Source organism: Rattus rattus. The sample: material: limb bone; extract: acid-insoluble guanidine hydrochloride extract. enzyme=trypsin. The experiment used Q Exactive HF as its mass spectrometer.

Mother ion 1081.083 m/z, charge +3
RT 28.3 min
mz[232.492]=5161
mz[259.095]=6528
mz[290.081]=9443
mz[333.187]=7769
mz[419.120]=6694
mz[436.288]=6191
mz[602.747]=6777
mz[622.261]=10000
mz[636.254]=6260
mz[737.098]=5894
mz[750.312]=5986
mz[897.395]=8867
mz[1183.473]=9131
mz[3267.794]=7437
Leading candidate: QHC(+57.02)EPTQEC(+57.02)EEVQENC(+57.02)GNDFQC(+57.02)ETGR
Probability correct: 60%
Alternatives: n/a
Assigned peaks:
mz,ion
622.261,y5
290.081,int C(+57.02)E
1183.473,y10
897.395,y7
333.187,y3
419.120,int EC(+57.02)E
750.312,y6